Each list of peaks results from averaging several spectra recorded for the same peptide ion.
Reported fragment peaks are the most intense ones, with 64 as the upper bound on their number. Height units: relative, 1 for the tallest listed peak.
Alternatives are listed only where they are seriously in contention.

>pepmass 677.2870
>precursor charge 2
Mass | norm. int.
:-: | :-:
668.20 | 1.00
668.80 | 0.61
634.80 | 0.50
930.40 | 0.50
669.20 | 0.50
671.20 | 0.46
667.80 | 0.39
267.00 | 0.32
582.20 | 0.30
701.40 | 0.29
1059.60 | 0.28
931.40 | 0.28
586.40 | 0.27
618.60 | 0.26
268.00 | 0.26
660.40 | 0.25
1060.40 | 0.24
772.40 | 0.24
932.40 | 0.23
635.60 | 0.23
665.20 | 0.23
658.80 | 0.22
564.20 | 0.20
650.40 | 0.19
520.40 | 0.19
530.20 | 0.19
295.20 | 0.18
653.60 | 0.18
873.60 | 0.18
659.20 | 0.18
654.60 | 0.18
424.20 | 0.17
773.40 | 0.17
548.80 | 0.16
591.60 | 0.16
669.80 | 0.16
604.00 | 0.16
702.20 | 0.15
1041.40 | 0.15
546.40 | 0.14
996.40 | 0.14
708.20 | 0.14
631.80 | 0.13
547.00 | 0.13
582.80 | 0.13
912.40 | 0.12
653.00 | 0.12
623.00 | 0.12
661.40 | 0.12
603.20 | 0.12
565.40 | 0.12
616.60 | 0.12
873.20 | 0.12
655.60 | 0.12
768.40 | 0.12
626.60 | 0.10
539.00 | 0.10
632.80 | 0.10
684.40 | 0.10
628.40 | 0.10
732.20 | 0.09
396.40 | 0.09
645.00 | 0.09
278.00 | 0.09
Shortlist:
* FFEGTADEM[Oxidation]YK	firm, 99%
Mods: oxidation on M9
Molecular formula: C61H84N12O21S
Source protein: Hydroxyacylglutathione hydrolase, mitochondrial (hagh, Q6P963)
Interpreted peaks: 267.00 a2; 295.20 b2; 396.40 a3; 424.20 b3; 582.20 b5; 586.40 y4; 604.00 y10++; 668.20 precursor-H2O++; 701.40 y5; 768.40 b7; 772.40 y6; 873.60 y7; 930.40 y8; 931.40 y8 iso1; 1059.60 y9; 1060.40 y9 iso1

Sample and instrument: Organism of origin: Danio rerio. Frag. method: CID. MS2 resolution: low (0.5 m/z tolerance).